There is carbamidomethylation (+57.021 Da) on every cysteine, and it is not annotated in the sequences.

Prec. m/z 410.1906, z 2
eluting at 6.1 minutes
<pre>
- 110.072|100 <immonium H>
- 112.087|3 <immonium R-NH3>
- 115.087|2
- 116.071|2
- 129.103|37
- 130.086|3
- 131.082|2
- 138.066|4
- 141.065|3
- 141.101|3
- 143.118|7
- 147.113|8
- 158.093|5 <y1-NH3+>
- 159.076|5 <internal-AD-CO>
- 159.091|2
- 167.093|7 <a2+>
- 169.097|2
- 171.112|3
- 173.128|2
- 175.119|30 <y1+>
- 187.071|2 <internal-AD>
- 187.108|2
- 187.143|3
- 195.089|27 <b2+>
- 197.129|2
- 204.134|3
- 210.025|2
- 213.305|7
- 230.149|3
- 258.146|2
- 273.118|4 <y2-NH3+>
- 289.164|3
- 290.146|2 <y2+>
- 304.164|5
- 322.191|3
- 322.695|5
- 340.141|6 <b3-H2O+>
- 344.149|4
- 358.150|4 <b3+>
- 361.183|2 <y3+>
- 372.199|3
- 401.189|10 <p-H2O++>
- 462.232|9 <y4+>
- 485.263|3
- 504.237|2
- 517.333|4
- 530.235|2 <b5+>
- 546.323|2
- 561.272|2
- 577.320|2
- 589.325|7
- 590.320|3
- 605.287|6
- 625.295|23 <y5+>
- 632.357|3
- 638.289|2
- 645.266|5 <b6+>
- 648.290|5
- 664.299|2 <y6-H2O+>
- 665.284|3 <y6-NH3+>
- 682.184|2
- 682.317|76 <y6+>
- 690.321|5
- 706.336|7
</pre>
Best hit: HGYTADR (99%)
Mods: none
Elemental formula: C34H50N12O12
Calculated monoisotopic mass: 818.3671 Da
Precursor error: -0.6 ppm
Explained intensity: 64%
Bond coverage: 6 of 6
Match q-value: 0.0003
Taxon: Danio rerio
Termini: one end was not made by the enzyme
Order not fixed by the main ion series: none

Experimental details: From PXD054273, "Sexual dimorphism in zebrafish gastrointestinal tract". The sample was obtained from Danio rerio. Proteins were digested with trypsin. Instrument used: Q Exactive HF. Fragmentation used: HCD.